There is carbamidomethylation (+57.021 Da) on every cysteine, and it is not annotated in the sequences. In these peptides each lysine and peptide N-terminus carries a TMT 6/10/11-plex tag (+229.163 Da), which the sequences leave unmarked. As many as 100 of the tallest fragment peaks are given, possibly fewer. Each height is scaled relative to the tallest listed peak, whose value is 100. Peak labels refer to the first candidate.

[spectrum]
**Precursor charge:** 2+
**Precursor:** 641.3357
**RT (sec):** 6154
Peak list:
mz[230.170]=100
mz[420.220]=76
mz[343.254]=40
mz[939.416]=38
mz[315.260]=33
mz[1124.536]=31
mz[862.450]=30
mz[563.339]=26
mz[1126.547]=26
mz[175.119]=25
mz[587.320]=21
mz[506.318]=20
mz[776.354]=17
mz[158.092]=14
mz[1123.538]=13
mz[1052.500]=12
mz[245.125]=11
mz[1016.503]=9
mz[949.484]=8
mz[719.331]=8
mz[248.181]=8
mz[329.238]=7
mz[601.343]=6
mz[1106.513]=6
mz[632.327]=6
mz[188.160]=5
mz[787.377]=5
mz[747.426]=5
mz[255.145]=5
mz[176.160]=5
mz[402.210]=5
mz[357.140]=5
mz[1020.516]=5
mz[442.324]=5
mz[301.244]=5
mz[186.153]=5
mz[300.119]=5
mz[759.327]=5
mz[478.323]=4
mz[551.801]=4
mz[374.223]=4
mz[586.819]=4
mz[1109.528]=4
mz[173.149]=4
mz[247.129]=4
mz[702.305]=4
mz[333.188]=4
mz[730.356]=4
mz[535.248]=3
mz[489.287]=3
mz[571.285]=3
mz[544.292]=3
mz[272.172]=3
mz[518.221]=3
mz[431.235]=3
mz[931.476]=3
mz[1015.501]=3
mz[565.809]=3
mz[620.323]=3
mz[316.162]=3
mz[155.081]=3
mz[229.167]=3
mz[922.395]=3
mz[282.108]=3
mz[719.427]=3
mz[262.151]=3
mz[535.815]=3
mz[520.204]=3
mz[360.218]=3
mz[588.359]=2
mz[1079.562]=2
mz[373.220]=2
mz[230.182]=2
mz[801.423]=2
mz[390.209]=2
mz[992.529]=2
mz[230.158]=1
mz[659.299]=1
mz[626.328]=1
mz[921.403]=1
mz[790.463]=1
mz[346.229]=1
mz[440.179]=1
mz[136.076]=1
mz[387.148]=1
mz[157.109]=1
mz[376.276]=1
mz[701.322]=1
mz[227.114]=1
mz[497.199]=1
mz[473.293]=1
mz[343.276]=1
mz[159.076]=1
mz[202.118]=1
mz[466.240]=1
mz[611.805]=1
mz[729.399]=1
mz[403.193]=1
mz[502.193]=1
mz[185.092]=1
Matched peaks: 136.08 is Imm-Y; 155.08 is int. GP; 157.11 is y1-H2O; 158.09 is y1-NH3; 159.08 is int. SA; 175.12 is y1; 185.09 is int. PS; 230.17 is tag ion; 245.13 is y2-NH3; 262.15 is y2; 282.11 is int. PSD-H2O; 300.12 is int. PSD; 315.26 is a1; 316.16 is y3-NH3; 333.19 is y3; 343.25 is b1; 357.14 is int. GPSD; 387.15 is int. PSDS; 402.21 is y4-H2O; 403.19 is y4-NH3; 420.22 is y4; 478.32 is a2; 506.32 is b2; 518.22 is y5-NH3; 535.25 is y5; 563.34 is b3; 632.33 is parent-H2O²⁺; 701.32 is y7-H2O; 702.31 is y7-NH3; 719.33 is y7; 719.43 is a5; 747.43 is b5; 759.33 is y8-NH3; 776.35 is y8; 862.45 is b6; 921.40 is y9-H2O; 922.40 is y9-NH3; 931.48 is b7-H2O; 939.42 is y9; 949.48 is b7; 992.53 is a8; 1020.52 is b8
Top candidate: IYGPSDSASR
Chance of being right: 0.99
Alternatives: -
Monoisotopic mass: 1280.6564 Da
Precursor mass error: +0.4 ppm
Matched intensity: 66%
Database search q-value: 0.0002
Protein's organism: Homo sapiens

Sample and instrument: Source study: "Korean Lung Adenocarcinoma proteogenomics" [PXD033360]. Derived from Homo sapiens. Experimental condition: material: lung tissue; clinical group: never-smoker lung adenocarcinoma without EGFR or ALK alteration; extract: tryptic peptides, high-pH reversed-phase fraction, global proteome; fraction: 17. The enzyme used for digestion was trypsin. MS instrument: Q Exactive | fragmentation: HCD.